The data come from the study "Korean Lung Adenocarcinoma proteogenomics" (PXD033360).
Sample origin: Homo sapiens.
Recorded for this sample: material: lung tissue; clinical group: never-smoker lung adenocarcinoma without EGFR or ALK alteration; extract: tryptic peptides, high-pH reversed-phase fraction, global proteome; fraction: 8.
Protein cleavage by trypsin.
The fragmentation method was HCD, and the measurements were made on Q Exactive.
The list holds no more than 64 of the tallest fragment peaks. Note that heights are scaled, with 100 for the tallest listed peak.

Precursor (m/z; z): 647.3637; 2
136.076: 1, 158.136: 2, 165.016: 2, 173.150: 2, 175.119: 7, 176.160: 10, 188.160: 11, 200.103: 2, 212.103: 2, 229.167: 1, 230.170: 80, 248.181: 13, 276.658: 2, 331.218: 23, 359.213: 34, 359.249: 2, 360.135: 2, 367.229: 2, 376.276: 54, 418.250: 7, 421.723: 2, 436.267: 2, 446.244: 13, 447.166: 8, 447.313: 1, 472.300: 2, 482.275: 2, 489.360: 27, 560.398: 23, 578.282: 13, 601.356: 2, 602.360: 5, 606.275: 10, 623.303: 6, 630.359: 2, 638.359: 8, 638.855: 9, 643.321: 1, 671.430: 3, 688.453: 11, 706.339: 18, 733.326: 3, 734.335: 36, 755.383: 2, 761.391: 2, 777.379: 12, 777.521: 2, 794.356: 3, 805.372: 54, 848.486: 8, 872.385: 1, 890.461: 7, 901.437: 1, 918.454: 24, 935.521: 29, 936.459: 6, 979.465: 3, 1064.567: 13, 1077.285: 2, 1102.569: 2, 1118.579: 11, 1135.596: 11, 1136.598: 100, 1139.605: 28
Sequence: (tmt)-ESC(cam)QAIK(tmt) [near certain, 99%]
Modified residues: a TMT 6/10/11-plex tag on the N-terminus, carbamidomethylation on C3 and a TMT 6/10/11-plex tag on K7
Calculated monoisotopic mass: 1292.7164 Da
Precursor error: -2.8 ppm
Intensity explained: 66%
Bond coverage: 6 of 6
Precursor neutral mass: 1292.713 Da
Interpreted peaks: internal-QA (200.103); cleaved tag (230.170); a1 (331.218); b1 (359.213); y1-NH3 (359.249); internal-C(cam)QA (360.135); y1 (376.276); a2 (418.250); b2 (446.244); internal-SC(cam)QA (447.166); y2 (489.360); y3 (560.398); a3 (578.282); b3 (606.275); parent-H2O²⁺ (638.359); parent-NH3²⁺ (638.855); y4-NH3 (671.430); y4 (688.453); a4 (706.339); b4 (734.335); a5 (777.379); b5 (805.372); y5 (848.486); a6 (890.461); b6-NH3 (901.437); b6 (918.454); y6 (935.521)